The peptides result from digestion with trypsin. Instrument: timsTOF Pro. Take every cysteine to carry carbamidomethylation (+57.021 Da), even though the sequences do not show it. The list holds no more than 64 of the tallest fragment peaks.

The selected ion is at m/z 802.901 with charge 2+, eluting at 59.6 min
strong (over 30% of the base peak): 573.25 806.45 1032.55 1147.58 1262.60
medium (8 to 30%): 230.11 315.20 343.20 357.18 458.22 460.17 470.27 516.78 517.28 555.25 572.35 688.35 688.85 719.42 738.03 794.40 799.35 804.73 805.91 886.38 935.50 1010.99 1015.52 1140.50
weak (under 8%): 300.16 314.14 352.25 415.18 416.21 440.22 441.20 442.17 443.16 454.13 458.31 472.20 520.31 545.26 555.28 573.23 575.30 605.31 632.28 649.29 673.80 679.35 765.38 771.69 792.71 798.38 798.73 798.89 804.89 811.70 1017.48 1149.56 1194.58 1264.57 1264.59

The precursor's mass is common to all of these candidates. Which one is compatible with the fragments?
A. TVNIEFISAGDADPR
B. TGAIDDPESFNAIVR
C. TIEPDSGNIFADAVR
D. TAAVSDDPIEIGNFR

Answer: B
Series b and y, matched ions: 3 for A, 16 for B, 0 for C and 3 for D.

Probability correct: 99%
Peak identities: 230.11 b3, 300.16 AID internal, 314.14 PES internal, 315.20 a4, 343.20 b4, 357.18 GAID internal, 415.18 AIDD internal, 441.20 IDDP internal, 458.22 b5, 458.31 y4, 516.78 y9^2+, 545.26 a6, 572.35 y5, 573.25 b6, 679.35 y12-H2O^2+, 688.35 y12^2+, 719.42 y6, 799.35 b8, 806.45 y7, 886.38 b9, 935.50 y8, 1015.52 y9-NH3, 1032.55 y9, 1147.58 y10, 1262.60 y11